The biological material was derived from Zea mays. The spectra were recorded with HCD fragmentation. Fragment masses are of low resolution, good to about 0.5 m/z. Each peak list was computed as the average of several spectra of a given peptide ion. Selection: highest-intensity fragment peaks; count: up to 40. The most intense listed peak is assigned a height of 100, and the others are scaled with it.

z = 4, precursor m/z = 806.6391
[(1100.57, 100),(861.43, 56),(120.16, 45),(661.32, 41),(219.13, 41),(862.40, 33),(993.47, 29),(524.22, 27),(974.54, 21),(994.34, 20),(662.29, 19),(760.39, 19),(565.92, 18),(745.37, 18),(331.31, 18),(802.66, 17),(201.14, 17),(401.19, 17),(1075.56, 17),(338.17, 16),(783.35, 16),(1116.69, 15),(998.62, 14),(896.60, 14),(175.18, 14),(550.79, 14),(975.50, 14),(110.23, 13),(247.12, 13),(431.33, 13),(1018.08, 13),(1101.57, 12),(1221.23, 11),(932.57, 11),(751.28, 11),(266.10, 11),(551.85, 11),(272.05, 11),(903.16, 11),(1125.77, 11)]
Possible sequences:
1. FVGDVHQPLHVGFQDDEGGNTITVHWYR (high)
Explained intensity: 64%
Bonds covered: 14 of 27
Stretches of unproven order: F1-V2, G3-Q7, P8-L9, V11-D16, E17-G19
Interpreted peaks: 175.18 y1, 338.17 y2, 524.22 y3, 661.32 y4, 331.31 y4 2+, 760.39 y5, 861.43 y6, 431.33 y6 2+, 974.54 y7, 1075.56 y8, 1221.23 y21 2+, 247.12 b2, 783.35 b7, 993.47 b9, 565.92 b10 2+, 896.60 b16 2+, 1018.08 b19 2+, 1125.77 b21 2+, 401.19 b4-H2O, 219.13 a2, 120.16 imm F, 662.29 y4 13C, 862.40 y6 13C, 994.34 b9 13C